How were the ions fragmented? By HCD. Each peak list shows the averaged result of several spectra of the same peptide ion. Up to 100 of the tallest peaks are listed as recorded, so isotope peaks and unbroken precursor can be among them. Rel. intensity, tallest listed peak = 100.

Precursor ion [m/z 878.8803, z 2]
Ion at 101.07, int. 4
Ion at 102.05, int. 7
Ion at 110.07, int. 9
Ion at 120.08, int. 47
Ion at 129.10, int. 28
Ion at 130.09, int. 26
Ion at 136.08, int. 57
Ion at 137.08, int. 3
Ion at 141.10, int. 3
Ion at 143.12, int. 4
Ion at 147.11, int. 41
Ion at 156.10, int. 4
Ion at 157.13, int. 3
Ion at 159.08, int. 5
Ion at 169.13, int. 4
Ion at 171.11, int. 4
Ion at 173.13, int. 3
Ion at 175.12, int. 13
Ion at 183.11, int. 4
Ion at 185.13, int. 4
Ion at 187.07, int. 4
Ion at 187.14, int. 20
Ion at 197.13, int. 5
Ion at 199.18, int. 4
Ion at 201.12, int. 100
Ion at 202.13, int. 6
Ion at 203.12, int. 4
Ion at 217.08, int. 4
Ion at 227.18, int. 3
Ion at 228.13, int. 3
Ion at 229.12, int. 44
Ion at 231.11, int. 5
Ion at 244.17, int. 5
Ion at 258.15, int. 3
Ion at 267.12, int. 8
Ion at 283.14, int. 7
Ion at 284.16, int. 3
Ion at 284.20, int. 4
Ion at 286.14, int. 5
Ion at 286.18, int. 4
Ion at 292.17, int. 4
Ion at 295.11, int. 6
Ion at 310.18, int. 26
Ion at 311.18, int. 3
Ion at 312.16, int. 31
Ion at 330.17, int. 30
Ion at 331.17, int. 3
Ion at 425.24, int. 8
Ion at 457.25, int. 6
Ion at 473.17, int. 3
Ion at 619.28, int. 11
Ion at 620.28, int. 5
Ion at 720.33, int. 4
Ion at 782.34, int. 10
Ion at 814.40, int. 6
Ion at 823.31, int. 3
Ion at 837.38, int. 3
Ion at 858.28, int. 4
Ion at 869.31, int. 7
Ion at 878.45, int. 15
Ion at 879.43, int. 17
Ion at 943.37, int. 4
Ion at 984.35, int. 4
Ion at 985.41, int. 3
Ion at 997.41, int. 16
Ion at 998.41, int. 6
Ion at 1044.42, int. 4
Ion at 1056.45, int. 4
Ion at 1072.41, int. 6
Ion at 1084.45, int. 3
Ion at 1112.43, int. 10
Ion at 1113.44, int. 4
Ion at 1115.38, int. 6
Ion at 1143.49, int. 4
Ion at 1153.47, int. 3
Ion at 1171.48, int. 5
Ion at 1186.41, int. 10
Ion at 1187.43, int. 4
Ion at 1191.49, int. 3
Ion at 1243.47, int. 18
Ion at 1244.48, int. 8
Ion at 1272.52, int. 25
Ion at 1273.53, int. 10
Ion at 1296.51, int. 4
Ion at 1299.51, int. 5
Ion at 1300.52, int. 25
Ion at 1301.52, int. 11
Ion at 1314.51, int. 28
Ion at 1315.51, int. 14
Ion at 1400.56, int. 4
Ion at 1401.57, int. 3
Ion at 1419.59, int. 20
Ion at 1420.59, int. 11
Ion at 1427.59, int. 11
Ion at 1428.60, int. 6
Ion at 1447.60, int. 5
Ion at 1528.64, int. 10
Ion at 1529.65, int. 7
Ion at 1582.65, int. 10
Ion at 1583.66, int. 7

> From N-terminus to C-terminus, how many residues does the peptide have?
Its length is 15 residues.

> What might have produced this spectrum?
DITLAMDC(cam)AASEFYK with a sodium ion in place of a proton (+21.982 Da) (unlocalised)
Match probability: 99%

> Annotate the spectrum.
m/z 102.05: imm(E)
m/z 120.08: imm(F)
m/z 129.10: y(1)-H2O
m/z 130.09: y(1)-NH3
m/z 136.08: imm(Y)
m/z 137.08: imm(Y) M+1
m/z 147.11: y(1)
m/z 157.13: int LA-CO
m/z 159.08: int AS
m/z 185.13: int LA
m/z 201.12: a(2)
m/z 202.13: a(2) M+1
m/z 217.08: int SE
m/z 229.12: b(2)
m/z 286.18: int TLA
m/z 292.17: y(2)-H2O
m/z 310.18: y(2)
m/z 311.18: y(2) M+1
m/z 312.16: b(3)-H2O
m/z 330.17: b(3)
m/z 331.17: b(3) M+1
m/z 425.24: b(4)-H2O
m/z 457.25: y(3)
m/z 782.34: b(7)
m/z 1056.45: a(10)
m/z 1084.45: b(10)
m/z 1112.43: y(9)
m/z 1113.44: y(9) M+1
m/z 1143.49: a(11)
m/z 1153.47: b(11)-H2O
m/z 1171.48: b(11)
m/z 1243.47: y(10)
m/z 1244.48: y(10) M+1
m/z 1272.52: a(12)
m/z 1273.53: a(12) M+1
m/z 1296.51: y(11)-H2O
m/z 1300.52: b(12)
m/z 1301.52: b(12) M+1
m/z 1314.51: y(11)
m/z 1315.51: y(11) M+1
m/z 1419.59: a(13)
m/z 1420.59: a(13) M+1
m/z 1427.59: y(12)
m/z 1428.60: y(12) M+1
m/z 1447.60: b(13)
m/z 1528.64: y(13)
m/z 1529.65: y(13) M+1

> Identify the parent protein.
Enolase (eno, P0A6P9), residues 240 to 254.

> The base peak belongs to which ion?
The peak at m/z 201.12 belongs to a(2), i.e. the first 2 residues (DI), charge 1+, minus CO.

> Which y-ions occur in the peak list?
y1, y2, y3, y9, y10, y11, y12 and y13.

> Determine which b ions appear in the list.
b2, b3, b7, b10, b11, b12 and b13.